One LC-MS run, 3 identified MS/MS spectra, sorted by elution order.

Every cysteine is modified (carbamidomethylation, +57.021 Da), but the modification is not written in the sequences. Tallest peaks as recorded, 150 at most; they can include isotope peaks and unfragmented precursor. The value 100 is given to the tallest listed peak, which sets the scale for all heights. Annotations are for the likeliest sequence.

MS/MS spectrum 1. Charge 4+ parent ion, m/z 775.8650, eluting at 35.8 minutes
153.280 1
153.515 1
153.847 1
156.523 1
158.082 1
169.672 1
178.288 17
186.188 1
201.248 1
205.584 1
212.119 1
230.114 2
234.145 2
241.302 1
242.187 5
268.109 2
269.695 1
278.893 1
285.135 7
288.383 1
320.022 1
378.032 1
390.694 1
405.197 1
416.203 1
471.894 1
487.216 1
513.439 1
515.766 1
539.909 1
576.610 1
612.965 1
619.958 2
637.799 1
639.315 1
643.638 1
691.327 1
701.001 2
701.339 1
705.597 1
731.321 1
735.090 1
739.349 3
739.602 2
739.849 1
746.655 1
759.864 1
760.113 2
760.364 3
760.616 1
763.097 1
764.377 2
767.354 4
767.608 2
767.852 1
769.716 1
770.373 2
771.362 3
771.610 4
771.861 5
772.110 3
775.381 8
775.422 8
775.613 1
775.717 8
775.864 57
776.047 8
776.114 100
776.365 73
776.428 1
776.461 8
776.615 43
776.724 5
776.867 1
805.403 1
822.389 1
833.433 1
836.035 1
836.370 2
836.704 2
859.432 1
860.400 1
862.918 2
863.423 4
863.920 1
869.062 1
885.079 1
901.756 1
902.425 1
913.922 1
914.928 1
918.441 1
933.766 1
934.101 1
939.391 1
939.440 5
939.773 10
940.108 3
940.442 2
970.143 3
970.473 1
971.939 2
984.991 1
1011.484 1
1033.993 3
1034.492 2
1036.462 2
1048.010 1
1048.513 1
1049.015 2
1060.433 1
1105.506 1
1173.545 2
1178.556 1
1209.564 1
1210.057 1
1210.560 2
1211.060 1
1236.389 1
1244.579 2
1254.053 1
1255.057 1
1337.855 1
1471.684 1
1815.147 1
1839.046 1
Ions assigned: y2 (234.145), y10 (1173.545), y11 (1244.579), y12^2+ (691.327), y16^2+ (913.922), y21^2+ (1209.564), y25^3+ (939.440), b2 (285.135), b7^2+ (390.694), b9^2+ (515.766), b11^2+ (637.799), b15^2+ (860.400), b22^3+ (836.035), b23^3+ (869.062), y7-17 (822.389), y13-17^2+ (739.349), b13-17^2+ (731.321), precursor-64^4+ (759.864), precursor-18^4+ (771.362), precursor-17^4+ (771.610), precursor^4+ (775.864), y13-17^2+ M+1 (739.849), precursor-64^4+ M+1 (760.113), precursor-64^4+ M+2 (760.364), precursor-64^4+ M+3 (760.616), precursor-17^4+ M+1 (771.861), precursor-17^4+ M+2 (772.110), precursor^4+ M+1 (776.114), precursor^4+ M+2 (776.365), precursor^4+ M+3 (776.615), b22^3+ M+1 (836.370), b22^3+ M+2 (836.704), y25^3+ M+1 (939.773), y25^3+ M+2 (940.108), y25^3+ M+3 (940.442), y21^2+ M+1 (1210.057), y21^2+ M+2 (1210.560), y21^2+ M+3 (1211.060)
Top hit: FHNGNLPLHEN[Deamidated]GM[Oxidation]QIHAYNGDEVVYSK (0.85)
Explained intensity: 69%
Neutral mass: 3099.431 Da

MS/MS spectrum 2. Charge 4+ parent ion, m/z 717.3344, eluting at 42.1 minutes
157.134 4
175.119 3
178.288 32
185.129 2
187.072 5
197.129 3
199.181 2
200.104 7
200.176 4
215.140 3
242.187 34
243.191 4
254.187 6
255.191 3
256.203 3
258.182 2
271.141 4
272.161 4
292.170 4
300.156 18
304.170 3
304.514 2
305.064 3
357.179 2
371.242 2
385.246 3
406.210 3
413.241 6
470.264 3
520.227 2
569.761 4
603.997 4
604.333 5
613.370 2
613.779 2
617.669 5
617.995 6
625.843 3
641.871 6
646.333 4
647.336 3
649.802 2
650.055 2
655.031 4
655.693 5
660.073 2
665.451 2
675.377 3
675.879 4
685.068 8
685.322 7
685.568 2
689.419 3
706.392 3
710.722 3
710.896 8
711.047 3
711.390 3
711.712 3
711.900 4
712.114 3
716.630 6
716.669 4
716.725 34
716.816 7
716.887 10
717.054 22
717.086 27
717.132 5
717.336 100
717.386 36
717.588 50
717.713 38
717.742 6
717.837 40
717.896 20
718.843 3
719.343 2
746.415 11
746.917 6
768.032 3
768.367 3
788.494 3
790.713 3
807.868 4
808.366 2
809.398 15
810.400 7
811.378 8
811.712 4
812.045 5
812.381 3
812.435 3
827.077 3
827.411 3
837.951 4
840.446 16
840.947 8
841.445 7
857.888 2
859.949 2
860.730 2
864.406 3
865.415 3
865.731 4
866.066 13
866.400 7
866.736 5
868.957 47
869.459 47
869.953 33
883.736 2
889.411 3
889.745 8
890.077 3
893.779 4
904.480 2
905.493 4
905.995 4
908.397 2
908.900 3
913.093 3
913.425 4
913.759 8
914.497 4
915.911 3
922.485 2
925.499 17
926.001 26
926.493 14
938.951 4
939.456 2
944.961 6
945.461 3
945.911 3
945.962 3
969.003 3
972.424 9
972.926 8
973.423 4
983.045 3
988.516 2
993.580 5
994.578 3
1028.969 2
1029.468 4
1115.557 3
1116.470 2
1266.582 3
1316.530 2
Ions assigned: y5 (646.333), y6 (809.398), y7 (922.485), y10 (1266.582), y13^2+ (807.868), y14^2+ (864.406), y20^3+ (811.378), y21^3+ (865.731), y22^3+ (889.411), y23^3+ (913.093), y23^4+ (685.068), b3 (200.104), b4 (271.141), b10^2+ (520.227), b11^2+ (569.761), b16^2+ (857.888), b18^2+ (972.424), b19^2+ (1028.969), precursor^4+ (717.086), y5 M+1 (647.336), y23^4+ M+1 (685.322), y23^4+ M+2 (685.568), precursor^4+ M+1 (717.336), precursor^4+ M+2 (717.588), precursor^4+ M+3 (717.837), y13^2+ M+1 (808.366), y6 M+1 (810.400), y20^3+ M+1 (811.712), y20^3+ M+2 (812.045), y20^3+ M+3 (812.381), y21^3+ M+1 (866.066), y21^3+ M+2 (866.400), y21^3+ M+3 (866.736), y22^3+ M+1 (889.745), y22^3+ M+2 (890.077), y23^3+ M+1 (913.425), y23^3+ M+2 (913.759), b18^2+ M+1 (972.926), b18^2+ M+2 (973.423), b19^2+ M+1 (1029.468)
Top hit: GAAAYMEHAHVLGQYDNDIYAQYHK as its M+1 isotope (0.90)
Explained intensity: 34%
Neutral mass: 2865.308 Da (M+1 peak)

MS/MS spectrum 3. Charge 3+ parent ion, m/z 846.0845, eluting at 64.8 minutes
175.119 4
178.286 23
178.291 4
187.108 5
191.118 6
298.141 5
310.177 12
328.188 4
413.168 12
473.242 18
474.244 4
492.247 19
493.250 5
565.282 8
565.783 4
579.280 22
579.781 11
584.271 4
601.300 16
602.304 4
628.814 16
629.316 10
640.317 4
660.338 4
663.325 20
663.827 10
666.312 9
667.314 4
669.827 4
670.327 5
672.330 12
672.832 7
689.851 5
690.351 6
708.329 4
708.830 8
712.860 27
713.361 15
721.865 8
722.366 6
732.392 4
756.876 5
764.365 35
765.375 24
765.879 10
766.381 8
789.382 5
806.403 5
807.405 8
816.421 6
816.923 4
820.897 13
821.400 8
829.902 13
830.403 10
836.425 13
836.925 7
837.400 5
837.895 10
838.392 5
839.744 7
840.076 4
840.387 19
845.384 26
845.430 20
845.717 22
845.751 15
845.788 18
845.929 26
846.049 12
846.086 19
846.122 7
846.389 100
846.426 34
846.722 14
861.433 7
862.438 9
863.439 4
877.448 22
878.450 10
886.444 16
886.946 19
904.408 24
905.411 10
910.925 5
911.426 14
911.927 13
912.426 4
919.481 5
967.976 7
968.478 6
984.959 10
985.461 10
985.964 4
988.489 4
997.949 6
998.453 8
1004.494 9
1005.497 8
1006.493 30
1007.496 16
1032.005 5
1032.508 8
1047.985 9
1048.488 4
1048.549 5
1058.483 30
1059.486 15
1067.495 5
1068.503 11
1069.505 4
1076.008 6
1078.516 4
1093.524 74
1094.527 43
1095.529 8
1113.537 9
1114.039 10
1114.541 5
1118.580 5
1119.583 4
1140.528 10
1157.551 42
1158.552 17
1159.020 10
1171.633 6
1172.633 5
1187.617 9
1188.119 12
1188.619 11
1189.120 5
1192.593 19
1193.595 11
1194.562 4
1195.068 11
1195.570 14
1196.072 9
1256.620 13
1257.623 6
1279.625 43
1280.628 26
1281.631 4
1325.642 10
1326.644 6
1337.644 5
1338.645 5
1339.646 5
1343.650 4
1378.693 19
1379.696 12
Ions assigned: y2 (310.177), y3 (473.242), y4 (601.300), y5 (764.365), y6 (877.448), y7 (1006.493), y8 (1093.524), y9 (1192.593), y10 (1279.625), y10^2+ (640.317), y11 (1378.693), y11^2+ (689.851), y14^2+ (816.421), b4 (492.247), b6 (660.338), b7 (789.382), b8 (904.408), b10 (1058.483), b11 (1157.551), b11^2+ (579.280), b12 (1256.620), b12^2+ (628.814), b13 (1343.650), b13^2+ (672.330), b14^2+ (721.865), b16^2+ (829.902), b17^2+ (886.444), b18^2+ (967.976), b19^2+ (1032.005), b20^2+ (1113.537), b21^2+ (1195.068), y4-17 (584.271), y7-18 (988.489), b11-17 (1140.528), b13-18 (1325.642), b13-18^2+ (663.325), b14-18^2+ (712.860), b16-18^2+ (820.897), precursor-18^3+ (839.744), precursor^3+ (845.751), internal VS (187.108), internal PAE (298.141), internal PAED (413.168), y3 M+1 (474.244), b4 M+1 (493.250), b11^2+ M+1 (579.781), y4 M+1 (602.304), b12^2+ M+1 (629.316), b13-18^2+ M+1 (663.827), b13^2+ M+1 (672.832), y11^2+ M+1 (690.351), b14-18^2+ M+1 (713.361), b14^2+ M+1 (722.366), y5 M+1 (765.375), y5 M+2 (766.381), y14^2+ M+1 (816.923), b16-18^2+ M+1 (821.400), b16^2+ M+1 (830.403), precursor-18^3+ M+1 (840.076), y6 M+1 (878.450), b17^2+ M+1 (886.946), b8 M+1 (905.411), b18^2+ M+1 (968.478), y7 M+1 (1007.496), b19^2+ M+1 (1032.508), b10 M+1 (1059.486), y8 M+1 (1094.527), y8 M+2 (1095.529), b20^2+ M+1 (1114.039), b20^2+ M+2 (1114.541), b11 M+1 (1158.552), y9 M+1 (1193.595), b21^2+ M+1 (1195.570), b21^2+ M+2 (1196.072), b12 M+1 (1257.623), y10 M+1 (1280.628), y10 M+2 (1281.631), b13-18 M+1 (1326.644), y11 M+1 (1379.696)
Top hit: KEYAPAEDPGVVSVSEIYQYYK as its M+1 isotope (0.99)
Explained intensity: 60%
Neutral mass: 2535.232 Da (M+1 peak)

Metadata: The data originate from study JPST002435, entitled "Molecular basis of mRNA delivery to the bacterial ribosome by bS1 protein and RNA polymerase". Organism: Escherichia coli. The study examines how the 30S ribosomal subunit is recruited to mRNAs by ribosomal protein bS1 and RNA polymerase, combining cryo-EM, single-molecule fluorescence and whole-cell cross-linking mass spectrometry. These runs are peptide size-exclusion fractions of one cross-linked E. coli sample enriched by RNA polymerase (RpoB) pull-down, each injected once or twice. Whole-cell cross-linking of E. coli, RpoB pull-down, digestion, peptide size-exclusion chromatography fractionation; LC-MS/MS on Orbitrap Fusion Lumos. Conditions of this sample: fraction: peptide SEC fraction 8. Digestion enzyme: trypsin. Spectra were acquired by HCD fragmentation; the instrument was Orbitrap Fusion Lumos.